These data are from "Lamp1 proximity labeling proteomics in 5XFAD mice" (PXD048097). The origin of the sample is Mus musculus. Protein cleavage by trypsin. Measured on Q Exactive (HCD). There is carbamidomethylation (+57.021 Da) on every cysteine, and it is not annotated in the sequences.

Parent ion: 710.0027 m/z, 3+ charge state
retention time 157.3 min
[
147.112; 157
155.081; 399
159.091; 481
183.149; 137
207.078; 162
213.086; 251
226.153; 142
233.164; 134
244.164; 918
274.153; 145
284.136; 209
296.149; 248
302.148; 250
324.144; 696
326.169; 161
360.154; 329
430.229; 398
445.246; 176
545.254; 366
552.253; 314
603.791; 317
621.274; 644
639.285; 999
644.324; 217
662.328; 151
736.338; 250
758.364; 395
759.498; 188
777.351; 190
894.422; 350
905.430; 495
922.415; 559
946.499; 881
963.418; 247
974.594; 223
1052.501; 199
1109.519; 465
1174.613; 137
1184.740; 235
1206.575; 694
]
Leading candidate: HWLDSPWPGFFNVDGEPK
Certainty: high, 99%
PTMs: none
Elemental formula: C102H134N24O27
Monoisotopic mass: 2126.9850 Da
Precursor mass error: +0.6 ppm
Intensity explained: 74%
Taxon: Mus musculus
Annotation:
639.285 → b5
244.164 → y2
324.144 → b2
1206.575 → y11
621.274 → b5-H2O
922.415 → b7
905.430 → y8
159.091 → W immonium
1109.519 → y10
155.081 → int. PG
430.229 → y4
758.364 → y7
545.254 → y5
894.422 → a7
603.791 → y11²⁺
552.253 → b4
302.148 → int. PGF
736.338 → b6
296.149 → a2
644.324 → y6
284.136 → int. PW
1052.501 → y9
147.112 → y1
662.328 → int. PGFFNV
226.153 → y2-H2O